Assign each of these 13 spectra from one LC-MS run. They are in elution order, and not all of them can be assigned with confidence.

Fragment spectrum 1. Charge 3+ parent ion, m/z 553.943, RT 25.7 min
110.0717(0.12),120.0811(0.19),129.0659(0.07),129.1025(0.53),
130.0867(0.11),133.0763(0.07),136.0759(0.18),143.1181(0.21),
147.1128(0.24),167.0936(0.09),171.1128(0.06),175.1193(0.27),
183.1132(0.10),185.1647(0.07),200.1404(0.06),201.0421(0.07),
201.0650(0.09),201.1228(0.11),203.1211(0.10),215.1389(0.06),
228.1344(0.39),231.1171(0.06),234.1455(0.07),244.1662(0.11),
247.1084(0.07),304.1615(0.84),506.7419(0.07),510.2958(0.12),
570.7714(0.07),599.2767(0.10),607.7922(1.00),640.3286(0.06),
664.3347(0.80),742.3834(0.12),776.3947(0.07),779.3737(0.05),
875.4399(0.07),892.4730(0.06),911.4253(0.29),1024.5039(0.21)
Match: no peptide assigned

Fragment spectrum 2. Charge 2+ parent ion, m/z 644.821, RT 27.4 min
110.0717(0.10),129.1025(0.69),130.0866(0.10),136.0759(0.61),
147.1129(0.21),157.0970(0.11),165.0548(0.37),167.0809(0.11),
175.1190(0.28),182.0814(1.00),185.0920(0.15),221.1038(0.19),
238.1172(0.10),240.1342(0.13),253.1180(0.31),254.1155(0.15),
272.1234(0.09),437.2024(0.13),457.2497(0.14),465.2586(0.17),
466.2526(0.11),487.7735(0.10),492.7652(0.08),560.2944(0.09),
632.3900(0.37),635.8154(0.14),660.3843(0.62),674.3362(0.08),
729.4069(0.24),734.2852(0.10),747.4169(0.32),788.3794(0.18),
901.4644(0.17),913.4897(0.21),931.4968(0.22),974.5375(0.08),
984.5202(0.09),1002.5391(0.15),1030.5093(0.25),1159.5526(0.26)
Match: KEELNNAWQR as its M+1 isotope, probability 90%
Interpreted peaks: 175.1190 [y_1] | 240.1342 [b_2-H2O] | 560.2944 [y_4] | 635.8154 [prec-NH3++] | 674.3362 [y_5] | 788.3794 [y_6] | 901.4644 [y_7] | 1030.5093 [y_8] | 1159.5526 [y_9]

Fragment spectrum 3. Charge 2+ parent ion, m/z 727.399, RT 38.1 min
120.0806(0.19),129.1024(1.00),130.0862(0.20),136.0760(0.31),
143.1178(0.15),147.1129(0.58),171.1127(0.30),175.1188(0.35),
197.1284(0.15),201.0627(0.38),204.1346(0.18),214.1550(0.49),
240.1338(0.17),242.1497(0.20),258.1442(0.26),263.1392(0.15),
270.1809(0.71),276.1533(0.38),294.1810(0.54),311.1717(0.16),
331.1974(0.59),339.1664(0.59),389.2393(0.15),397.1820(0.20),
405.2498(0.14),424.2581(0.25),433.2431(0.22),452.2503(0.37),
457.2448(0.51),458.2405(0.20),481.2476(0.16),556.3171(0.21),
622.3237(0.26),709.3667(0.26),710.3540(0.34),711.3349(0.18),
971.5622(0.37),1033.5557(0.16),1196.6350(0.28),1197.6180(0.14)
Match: KQYSAGTSQLTLR as its M+1 isotope, probability 80%
Interpreted peaks: 136.0760 [imm. Y] | 175.1188 [y_1] | 240.1338 [b_2-NH3] | 1033.5557 [y_10] | 1196.6350 [y_11]

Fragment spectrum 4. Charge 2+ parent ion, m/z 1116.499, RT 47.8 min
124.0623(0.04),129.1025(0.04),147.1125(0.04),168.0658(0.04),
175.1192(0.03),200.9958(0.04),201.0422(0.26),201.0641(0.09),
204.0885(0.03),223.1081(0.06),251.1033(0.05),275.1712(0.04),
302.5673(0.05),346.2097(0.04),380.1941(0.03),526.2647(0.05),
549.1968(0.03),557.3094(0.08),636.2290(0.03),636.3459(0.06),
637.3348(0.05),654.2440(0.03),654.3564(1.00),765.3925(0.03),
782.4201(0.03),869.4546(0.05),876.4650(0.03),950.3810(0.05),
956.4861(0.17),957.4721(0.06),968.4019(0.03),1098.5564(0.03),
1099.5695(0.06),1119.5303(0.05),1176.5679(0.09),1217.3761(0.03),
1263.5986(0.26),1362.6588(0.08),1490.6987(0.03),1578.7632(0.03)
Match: SYGSDGSSQVSGYSSQPPNAGAK as its M+1 isotope, probability 99%
Interpreted peaks: 129.1025 [y_1-H2O] | 147.1125 [y_1] | 223.1081 [a_2] | 251.1033 [b_2] | 275.1712 [y_3] | 346.2097 [y_4] | 380.1941 [int(PPNA)] | 549.1968 [b_6-H2O] | 557.3094 [y_6] | 636.2290 [b_7-H2O] | 637.3348 [y_7-NH3] | 654.2440 [b_7] | 654.3564 [y_7] | 765.3925 [y_8-NH3] | 782.4201 [y_8] | 869.4546 [y_9] | 950.3810 [b_10-H2O] | 956.4861 [y_10] | 968.4019 [b_10] | 1119.5303 [y_11] | 1176.5679 [y_12] | 1263.5986 [y_13] | 1362.6588 [y_14] | 1490.6987 [y_15]

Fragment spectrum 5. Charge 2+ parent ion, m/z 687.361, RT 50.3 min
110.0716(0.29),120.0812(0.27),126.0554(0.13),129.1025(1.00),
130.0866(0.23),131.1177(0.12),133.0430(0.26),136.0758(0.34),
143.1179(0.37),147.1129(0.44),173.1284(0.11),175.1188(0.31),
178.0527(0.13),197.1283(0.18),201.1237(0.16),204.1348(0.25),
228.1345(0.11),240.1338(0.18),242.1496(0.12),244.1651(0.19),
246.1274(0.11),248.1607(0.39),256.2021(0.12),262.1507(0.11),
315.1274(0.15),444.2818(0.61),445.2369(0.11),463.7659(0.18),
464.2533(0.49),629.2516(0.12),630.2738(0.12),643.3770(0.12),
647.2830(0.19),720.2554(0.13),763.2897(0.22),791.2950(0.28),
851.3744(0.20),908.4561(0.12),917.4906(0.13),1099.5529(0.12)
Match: EDQKEWIPVTK as its M+1 isotope, probability 80%
Interpreted peaks: 129.1025 [y_1-H2O] | 130.0866 [y_1-NH3] | 147.1129 [y_1] | 248.1607 [y_2] | 444.2818 [y_4] | 630.2738 [b_5]

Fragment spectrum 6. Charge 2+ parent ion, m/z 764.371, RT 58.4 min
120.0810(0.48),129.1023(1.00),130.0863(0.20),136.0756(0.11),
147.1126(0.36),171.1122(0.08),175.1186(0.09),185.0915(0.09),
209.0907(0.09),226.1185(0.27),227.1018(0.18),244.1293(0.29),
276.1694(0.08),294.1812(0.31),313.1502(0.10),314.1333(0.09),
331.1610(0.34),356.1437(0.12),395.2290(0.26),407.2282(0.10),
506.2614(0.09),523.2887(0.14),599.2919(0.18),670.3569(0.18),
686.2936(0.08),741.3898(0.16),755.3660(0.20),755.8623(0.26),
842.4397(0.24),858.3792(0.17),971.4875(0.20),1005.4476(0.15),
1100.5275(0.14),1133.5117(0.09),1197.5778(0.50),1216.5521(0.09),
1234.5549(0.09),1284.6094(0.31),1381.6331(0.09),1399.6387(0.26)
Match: KDSPEETAFQTFK, probability 75%
Interpreted peaks: 120.0810 [imm. F] | 129.1023 [y_1-H2O] | 130.0863 [y_1-NH3] | 147.1126 [y_1] | 185.0915 [int(SP)] | 226.1185 [b_2-H2O] | 227.1018 [b_2-NH3] | 244.1293 [b_2] | 276.1694 [y_2-H2O] | 294.1812 [y_2] | 313.1502 [b_3-H2O] | 314.1333 [b_3-NH3] | 331.1610 [b_3] | 356.1437 [int(PEE)] | 395.2290 [y_3] | 506.2614 [y_4-NH3] | 523.2887 [y_4] | 599.2919 [y_10++] | 670.3569 [y_5] | 686.2936 [b_6] | 741.3898 [y_6] | 755.3660 [prec-H2O++] | 755.8623 [prec-NH3++] | 842.4397 [y_7] | 858.3792 [b_8] | 971.4875 [y_8] | 1005.4476 [b_9] | 1100.5275 [y_9] | 1133.5117 [b_10] | 1197.5778 [y_10] | 1216.5521 [b_11-H2O] | 1234.5549 [b_11] | 1284.6094 [y_11] | 1381.6331 [b_12] | 1399.6387 [y_12]

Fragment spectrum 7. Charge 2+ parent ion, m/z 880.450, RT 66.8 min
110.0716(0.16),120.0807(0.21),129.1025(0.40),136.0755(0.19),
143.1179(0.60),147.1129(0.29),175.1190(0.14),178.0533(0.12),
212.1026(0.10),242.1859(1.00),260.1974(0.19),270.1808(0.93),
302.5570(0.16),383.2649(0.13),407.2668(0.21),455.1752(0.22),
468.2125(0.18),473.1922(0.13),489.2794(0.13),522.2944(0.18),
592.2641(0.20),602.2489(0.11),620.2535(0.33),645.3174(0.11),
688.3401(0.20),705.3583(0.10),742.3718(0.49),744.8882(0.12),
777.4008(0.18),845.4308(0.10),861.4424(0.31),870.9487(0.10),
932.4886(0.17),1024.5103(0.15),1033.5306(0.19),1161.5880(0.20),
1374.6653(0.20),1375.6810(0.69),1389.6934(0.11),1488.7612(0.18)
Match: QLQDIQTSAVNSGEIR as its M+1 isotope, probability 85%
Interpreted peaks: 175.1190 [y_1] | 468.2125 [b_4-NH3] | 870.9487 [prec-H2O++] | 932.4886 [y_9] | 1033.5306 [y_10] | 1161.5880 [y_11] | 1389.6934 [y_13]

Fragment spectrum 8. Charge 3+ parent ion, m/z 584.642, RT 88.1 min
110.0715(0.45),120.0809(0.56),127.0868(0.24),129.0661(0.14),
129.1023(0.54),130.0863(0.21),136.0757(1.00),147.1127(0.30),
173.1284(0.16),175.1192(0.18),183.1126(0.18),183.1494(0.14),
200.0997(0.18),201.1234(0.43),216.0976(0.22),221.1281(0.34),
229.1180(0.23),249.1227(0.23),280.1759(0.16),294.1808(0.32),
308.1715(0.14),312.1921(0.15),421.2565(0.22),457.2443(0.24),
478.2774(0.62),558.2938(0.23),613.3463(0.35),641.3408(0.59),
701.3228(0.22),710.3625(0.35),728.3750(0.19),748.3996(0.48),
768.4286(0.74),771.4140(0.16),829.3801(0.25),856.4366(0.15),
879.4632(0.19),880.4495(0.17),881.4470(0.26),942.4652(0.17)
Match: [+57.0215]-HLLGYSQQPLTYFK, probability 60% / H[+57.0215]LLGYSQQPLTYFK, probability 15%
The fragments leave the site open.
Interpreted peaks for the leading candidate: 110.0715 [imm. H] | 120.0809 [imm. F] | 129.1023 [y_1-H2O] | 130.0863 [y_1-NH3] | 136.0757 [imm. Y] | 147.1127 [y_1] | 216.0976 [int(SQ)] | 280.1759 [a_2] | 294.1808 [y_2] | 308.1715 [b_2] | 312.1921 [int(PLT)] | 421.2565 [b_3] | 457.2443 [y_3] | 478.2774 [b_4] | 558.2938 [y_4] | 613.3463 [a_5] | 641.3408 [b_5] | 710.3625 [b_6-H2O] | 728.3750 [b_6] | 768.4286 [y_6] | 856.4366 [b_7] | 879.4632 [y_7-NH3]

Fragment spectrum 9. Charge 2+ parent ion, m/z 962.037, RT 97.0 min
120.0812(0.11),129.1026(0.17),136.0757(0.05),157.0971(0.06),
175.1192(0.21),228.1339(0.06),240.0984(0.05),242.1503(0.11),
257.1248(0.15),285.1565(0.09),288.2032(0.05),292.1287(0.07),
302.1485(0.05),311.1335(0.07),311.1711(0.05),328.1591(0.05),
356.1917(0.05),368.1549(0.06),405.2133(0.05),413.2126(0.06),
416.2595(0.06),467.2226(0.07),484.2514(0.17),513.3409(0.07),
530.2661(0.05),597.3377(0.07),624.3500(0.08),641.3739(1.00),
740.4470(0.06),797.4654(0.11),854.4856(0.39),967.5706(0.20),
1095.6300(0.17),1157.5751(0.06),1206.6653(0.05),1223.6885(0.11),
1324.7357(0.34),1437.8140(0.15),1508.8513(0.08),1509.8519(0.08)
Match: NTPSIVLSRREALAHEK as its M+2 isotope, probability 60%
Interpreted peaks: 129.1026 [y_1-H2O] | 285.1565 [a_3] | 413.2126 [y_3] | 467.2226 [y_4-NH3] | 484.2514 [y_4] | 597.3377 [y_5] | 1324.7357 [b_12] | 1437.8140 [b_13] | 1508.8513 [b_14] | 1509.8519 [b_14 isotope]

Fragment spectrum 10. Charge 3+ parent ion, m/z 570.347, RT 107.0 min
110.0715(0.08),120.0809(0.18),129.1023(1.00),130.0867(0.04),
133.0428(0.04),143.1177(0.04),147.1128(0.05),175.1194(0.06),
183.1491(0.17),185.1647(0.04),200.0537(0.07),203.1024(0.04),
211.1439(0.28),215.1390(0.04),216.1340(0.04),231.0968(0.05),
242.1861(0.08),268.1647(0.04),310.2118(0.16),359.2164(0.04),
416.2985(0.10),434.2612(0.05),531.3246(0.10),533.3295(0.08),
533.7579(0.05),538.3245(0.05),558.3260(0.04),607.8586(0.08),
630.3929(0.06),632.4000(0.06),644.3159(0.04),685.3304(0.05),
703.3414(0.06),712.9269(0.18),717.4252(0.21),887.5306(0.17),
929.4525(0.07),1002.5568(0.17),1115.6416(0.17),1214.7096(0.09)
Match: [+43.0058]-IKPLVLDGLSVDKLR, probability 90%
Interpreted peaks: 129.1023 [a_1] | 175.1194 [y_1] | 183.1491 [int(PL-CO)] | 211.1439 [int(PL)] | 242.1861 [int(KL)] | 268.1647 [b_2-NH3] | 310.2118 [int(PLV)] | 359.2164 [y_6++] | 416.2985 [y_3] | 531.3246 [y_4] | 538.3245 [int(PLVLD)] | 558.3260 [y_10++] | 607.8586 [y_11++] | 630.3929 [y_5] | 712.9269 [y_13++] | 717.4252 [y_6] | 887.5306 [y_8] | 1002.5568 [y_9] | 1115.6416 [y_10] | 1214.7096 [y_11]

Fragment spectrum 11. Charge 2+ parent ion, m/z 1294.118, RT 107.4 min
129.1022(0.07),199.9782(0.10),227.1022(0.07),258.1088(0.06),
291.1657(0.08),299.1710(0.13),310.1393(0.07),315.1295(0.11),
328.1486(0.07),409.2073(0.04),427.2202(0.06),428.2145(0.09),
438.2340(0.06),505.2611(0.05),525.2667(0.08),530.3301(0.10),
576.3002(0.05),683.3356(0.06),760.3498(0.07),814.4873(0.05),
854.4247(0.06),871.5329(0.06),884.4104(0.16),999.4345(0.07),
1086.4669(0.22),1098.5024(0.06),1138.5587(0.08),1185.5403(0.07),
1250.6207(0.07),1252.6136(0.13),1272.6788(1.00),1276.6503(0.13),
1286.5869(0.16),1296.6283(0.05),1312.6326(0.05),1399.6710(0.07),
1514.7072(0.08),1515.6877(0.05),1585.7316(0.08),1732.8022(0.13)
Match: LGQEPETVFADITVSDGGSSASFSGK as its M+1 isotope, probability 99%
Interpreted peaks: 129.1022 [y_1-H2O] | 291.1657 [y_3] | 299.1710 [b_3] | 310.1393 [int(PET-H2O)] | 315.1295 [int(GQE)] | 328.1486 [int(PET)] | 427.2202 [int(PETV)] | 428.2145 [b_4] | 438.2340 [y_4] | 525.2667 [b_5] | 683.3356 [y_7] | 854.4247 [b_8] | 884.4104 [y_10] | 999.4345 [y_11] | 1086.4669 [y_12] | 1185.5403 [y_13] | 1286.5869 [y_14] | 1399.6710 [y_15] | 1514.7072 [y_16] | 1585.7316 [y_17] | 1732.8022 [y_18]

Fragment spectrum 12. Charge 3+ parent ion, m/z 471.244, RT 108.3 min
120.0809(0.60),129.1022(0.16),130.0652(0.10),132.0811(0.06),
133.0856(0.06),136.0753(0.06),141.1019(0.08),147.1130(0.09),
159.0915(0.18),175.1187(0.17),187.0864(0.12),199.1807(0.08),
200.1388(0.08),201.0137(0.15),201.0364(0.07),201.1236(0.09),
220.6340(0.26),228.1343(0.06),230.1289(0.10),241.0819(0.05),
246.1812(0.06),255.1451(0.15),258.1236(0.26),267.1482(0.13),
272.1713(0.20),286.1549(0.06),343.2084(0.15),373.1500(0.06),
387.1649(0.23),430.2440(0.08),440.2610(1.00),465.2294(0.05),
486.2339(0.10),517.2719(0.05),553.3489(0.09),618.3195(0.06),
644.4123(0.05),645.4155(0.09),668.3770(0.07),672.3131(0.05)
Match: AWEVWADLPAPR as its M+1 isotope, probability 99%
Interpreted peaks: 159.0915 [imm. W] | 175.1187 [y_1] | 220.6340 [y_4++] | 230.1289 [a_2] | 255.1451 [y_2-NH3] | 258.1236 [b_2] | 272.1713 [y_2] | 286.1549 [int(VW)] | 343.2084 [y_3] | 373.1500 [int(WAD)] | 387.1649 [b_3] | 440.2610 [y_4] | 465.2294 [prec-NH3+++] | 486.2339 [b_4] | 553.3489 [y_5] | 668.3770 [y_6] | 672.3131 [b_5]

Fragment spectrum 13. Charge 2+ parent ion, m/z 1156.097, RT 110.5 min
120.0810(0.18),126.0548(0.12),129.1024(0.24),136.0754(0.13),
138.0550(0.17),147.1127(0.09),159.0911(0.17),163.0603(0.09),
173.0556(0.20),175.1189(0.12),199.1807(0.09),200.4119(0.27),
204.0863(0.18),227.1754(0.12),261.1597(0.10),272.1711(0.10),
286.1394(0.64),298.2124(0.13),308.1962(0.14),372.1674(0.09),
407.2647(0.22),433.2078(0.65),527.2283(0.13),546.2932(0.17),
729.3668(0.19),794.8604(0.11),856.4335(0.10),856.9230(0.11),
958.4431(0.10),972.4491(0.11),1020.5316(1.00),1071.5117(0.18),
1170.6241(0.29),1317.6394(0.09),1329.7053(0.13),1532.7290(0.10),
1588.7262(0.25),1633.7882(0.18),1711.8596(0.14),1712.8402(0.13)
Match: IIAWNPNSNEPNGEILSEIAK as its M+2 isotope, probability 80%
Interpreted peaks: 129.1024 [y_1-H2O] | 147.1127 [y_1] | 159.0911 [imm. W] | 199.1807 [a_2] | 227.1754 [b_2] | 298.2124 [b_3] | 856.4335 [y_16++] | 1170.6241 [y_11] | 1711.8596 [y_16]

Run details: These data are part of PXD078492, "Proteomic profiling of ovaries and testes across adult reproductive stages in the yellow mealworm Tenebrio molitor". Origin (species): Tenebrio molitor. Proteins were subjected to digestion with trypsin. Spectra were acquired by HCD fragmentation; the instrument was Q Exactive HF.